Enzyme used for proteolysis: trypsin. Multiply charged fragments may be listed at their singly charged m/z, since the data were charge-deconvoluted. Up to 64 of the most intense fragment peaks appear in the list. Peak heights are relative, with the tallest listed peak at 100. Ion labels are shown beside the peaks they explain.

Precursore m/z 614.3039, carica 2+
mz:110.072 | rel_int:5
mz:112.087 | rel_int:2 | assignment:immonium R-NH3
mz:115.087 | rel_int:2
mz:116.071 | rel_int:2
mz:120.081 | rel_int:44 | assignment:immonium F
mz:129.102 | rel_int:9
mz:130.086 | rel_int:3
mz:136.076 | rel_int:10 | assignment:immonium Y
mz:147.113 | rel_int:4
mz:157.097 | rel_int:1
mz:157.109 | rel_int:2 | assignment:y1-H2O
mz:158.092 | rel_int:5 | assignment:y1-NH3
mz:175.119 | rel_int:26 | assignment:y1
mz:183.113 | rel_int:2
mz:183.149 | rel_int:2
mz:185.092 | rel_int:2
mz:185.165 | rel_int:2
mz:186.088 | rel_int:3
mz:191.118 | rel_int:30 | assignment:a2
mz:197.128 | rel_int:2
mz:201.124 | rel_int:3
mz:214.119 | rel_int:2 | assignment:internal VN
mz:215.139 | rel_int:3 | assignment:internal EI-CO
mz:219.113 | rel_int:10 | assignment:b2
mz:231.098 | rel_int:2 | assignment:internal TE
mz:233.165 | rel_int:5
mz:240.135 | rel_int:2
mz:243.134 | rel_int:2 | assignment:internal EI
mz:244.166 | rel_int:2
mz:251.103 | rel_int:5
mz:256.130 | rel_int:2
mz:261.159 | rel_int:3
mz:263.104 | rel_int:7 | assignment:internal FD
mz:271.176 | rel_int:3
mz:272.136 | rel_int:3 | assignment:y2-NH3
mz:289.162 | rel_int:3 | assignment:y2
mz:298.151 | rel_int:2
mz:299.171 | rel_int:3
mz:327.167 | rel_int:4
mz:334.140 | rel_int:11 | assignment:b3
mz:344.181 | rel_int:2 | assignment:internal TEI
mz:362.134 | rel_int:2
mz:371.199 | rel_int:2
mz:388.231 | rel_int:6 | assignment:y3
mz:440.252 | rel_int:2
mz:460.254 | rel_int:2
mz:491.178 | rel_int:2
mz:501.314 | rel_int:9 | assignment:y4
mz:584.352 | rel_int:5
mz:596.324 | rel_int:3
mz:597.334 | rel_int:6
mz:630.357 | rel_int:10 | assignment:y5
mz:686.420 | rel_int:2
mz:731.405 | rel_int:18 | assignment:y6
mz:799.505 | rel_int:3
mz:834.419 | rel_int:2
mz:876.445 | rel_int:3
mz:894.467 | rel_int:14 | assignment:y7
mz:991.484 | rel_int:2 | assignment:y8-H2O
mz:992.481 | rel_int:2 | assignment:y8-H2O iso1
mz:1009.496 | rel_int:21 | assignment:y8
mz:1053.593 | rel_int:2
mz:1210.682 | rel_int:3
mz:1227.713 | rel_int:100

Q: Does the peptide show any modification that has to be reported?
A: Modifications to report: none.

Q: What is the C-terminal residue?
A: Arginine, written R.

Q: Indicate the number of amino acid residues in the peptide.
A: 10 residues.

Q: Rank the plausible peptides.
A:
  AFDYTEIVNR: secure

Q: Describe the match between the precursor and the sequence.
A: Calculated m/z 614.3039 implies an error of +0.1 ppm.

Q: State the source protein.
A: Klarsicht protein isoform X1 (LOC118278077, A0A9R0ERB2, Spodoptera frugiperda), residues 1226 to 1235.